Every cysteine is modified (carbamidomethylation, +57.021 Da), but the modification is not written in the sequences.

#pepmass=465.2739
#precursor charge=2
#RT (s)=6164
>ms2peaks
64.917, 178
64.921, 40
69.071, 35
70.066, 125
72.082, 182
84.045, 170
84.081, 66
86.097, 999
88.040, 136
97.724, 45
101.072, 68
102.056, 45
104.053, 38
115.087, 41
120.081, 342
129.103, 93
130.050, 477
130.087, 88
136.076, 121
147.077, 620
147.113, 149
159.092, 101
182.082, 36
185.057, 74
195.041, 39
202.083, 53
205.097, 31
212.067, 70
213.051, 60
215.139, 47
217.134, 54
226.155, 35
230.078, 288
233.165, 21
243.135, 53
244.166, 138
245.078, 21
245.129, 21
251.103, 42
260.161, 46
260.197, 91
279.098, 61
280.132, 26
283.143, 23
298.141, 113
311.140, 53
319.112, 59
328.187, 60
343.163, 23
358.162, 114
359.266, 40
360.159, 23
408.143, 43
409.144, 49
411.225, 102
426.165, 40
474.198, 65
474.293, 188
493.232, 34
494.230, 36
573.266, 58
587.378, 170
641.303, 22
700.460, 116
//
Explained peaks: 147.113 (y1 +K) | 260.197 (y2 +I) | 359.266 (y3 +V) | 474.293 (y4 +D) | 587.378 (y5 +L) | 700.460 (y6 +L) | 230.078 (b2 +DN) | 343.163 (b3 +L) | 129.103 (y1-H2O) | 130.087 (y1-NH3) | 212.067 (b2-H2O) | 213.051 (b2-NH3) | 88.040 (a1) | 202.083 (a2) | 328.187 (internal-LDV) | 72.082 (imm V) | 84.081 (imm K-NH3) | 86.097 (imm L/I)
First choice: DNLLDVIK
Posterior probability: 0.99
Close rivals: nothing close
Modifications: none; Theoretical neutral mass: 928.5229 Da; Matched intensity: 42%; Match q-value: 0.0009; Protein's organism: Nematostella vectensis; Neutral mass: 928.533 Da

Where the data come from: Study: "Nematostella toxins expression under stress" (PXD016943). In terms of species, the sample is from Nematostella vectensis. Digestion protease: trypsin. Acquisition: HCD on Q Exactive.